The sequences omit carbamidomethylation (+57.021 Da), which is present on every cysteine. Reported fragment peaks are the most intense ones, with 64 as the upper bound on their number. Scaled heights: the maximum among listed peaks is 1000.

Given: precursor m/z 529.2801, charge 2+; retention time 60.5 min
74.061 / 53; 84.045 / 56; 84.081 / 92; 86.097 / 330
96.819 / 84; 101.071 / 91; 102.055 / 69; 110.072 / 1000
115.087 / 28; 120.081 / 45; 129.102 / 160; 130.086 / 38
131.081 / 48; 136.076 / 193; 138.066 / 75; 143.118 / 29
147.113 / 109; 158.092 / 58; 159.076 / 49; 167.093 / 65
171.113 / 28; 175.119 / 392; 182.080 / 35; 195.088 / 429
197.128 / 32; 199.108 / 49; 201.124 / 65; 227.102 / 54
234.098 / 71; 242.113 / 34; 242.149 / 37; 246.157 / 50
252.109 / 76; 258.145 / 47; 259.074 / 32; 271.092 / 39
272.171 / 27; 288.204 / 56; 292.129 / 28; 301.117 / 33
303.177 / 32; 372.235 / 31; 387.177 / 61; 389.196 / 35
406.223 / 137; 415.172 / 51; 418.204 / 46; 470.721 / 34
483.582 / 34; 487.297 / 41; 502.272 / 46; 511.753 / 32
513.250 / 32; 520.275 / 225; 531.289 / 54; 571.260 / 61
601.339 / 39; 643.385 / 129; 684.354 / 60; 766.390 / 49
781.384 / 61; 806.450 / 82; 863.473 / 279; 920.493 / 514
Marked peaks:
m/z 175.119: y1 +R
m/z 246.157: y2 +A
m/z 487.297: y4 +IQ
m/z 643.385: y6 +GV
m/z 806.450: y7 +Y
m/z 863.473: y8 +G
m/z 920.493: y9 +G
m/z 195.088: b2 +HG
m/z 252.109: b3 +G
m/z 415.172: b4 +Y
m/z 571.260: b6 +GV
m/z 158.092: y1-17
m/z 234.098: b3-18
m/z 167.093: a2
m/z 387.177: a4
m/z 520.275: prec-18^2
m/z 242.149: internal IQ
m/z 84.045: Q-17 immonium
m/z 86.097: L/I immonium
m/z 101.071: Q immonium
m/z 110.072: H immonium
m/z 136.076: Y immonium
Peptide: HGGYGVIQAR
Conf.: high
PTMs: none
Chemical formula: C46H72N16O13
Monoisotopic mass: 1056.5465 Da
Error: -0.8 ppm
Share of listed intensity explained: 67%
Cleavages seen: 7 of 9
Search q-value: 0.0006
Measured neutral mass: 1056.546 Da
Termini: one end was not made by the enzyme

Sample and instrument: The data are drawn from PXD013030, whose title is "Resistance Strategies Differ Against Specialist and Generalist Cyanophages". Digested with trypsin. The instrument was Q Exactive, and the fragmentation method was HCD.